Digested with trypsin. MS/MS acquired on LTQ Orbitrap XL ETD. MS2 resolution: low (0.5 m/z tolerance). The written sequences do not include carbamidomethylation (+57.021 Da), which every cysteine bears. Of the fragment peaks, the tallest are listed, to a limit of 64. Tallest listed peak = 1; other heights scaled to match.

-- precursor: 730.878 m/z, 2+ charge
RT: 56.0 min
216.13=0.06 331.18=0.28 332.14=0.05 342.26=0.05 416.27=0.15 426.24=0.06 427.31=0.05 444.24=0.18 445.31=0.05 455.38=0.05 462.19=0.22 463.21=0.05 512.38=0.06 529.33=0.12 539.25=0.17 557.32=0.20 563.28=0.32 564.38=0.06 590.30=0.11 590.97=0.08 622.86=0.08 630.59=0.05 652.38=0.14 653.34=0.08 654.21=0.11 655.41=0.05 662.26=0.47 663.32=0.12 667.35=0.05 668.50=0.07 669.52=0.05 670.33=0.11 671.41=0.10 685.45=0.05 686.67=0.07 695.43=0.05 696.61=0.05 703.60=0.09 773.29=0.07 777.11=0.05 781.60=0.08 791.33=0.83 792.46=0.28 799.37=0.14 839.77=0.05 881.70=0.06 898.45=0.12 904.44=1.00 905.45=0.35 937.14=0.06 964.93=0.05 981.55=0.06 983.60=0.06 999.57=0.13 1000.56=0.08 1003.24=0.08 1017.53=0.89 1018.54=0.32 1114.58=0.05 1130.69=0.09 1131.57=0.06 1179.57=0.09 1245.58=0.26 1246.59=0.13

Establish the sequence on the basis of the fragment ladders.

Precursor neutral mass is 1459.741 Da (m/z 730.878, charge state 2+).

y ladder, starting at 19.018 for water plus a proton, read from the C-terminus:
y? 462.19: +443.17 = a stretch that the mass alone does not identify
y? 563.28: +101.09 = T
y? 662.26: +98.98 = V
y? 791.33: +129.07 = E
y? 904.44: +113.11 = L/I
y? 1017.53: +113.09 = L/I
y? 1130.69: +113.16 = L/I
y? 1245.58: +114.89 = D
Final y -> MH+: 215.17 = tentatively K/Q + S, or N + T, order unknown

b series, read from the N-terminus, starting from a proton (1.007):
b2 216.13: +215.12 = tentatively K/Q + S, or N + T, order unknown
b3 331.18: +115.05 = D
b4 444.24: +113.06 = L/I
b5 557.32: +113.08 = L/I
b6 670.33: +113.01 = L/I
b7 799.37: +129.04 = E
b8 898.45: +99.08 = V
b9 999.57: +101.12 = T
b10 1114.58: +115.01 = D
Gap between the last b ion and the whole peptide (MH+, less water): 328.16 = a stretch that the mass alone does not identify

Combined: (215.12 Da)DLLLEVTD(328.16 Da). These steps give only the mass of each gap. Mass does not tell L from I, so L stands for either.

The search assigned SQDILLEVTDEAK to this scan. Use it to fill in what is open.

SQ accounts for the 215.12 gap (calc. 215.091).
EAK accounts for the 328.16 gap (calc. 328.175).
Calculated mass 1459.741 Da; observed 1459.741 Da.

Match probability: 99%
Fragment matches: 462.19 y4; 563.28 y5; 662.26 y6; 791.33 y7; 904.44 y8; 1017.53 y9; 1130.69 y10; 1245.58 y11; 216.13 b2; 331.18 b3; 444.24 b4; 557.32 b5; 670.33 b6; 799.37 b7; 898.45 b8; 999.57 b9; 1114.58 b10; 773.29 y7-H2O; 426.24 b4-H2O; 539.25 b5-H2O; 652.38 b6-H2O; 981.55 b9-H2O; 416.27 a4; 529.33 a5; 445.31 b4 13C; 463.21 y4 13C; 564.38 y5 13C; 663.32 y6 13C; 792.46 y7 13C; 905.45 y8 13C; 1000.56 b9 13C; 1018.54 y9 13C; 1131.57 y10 13C; 1246.59 y11 13C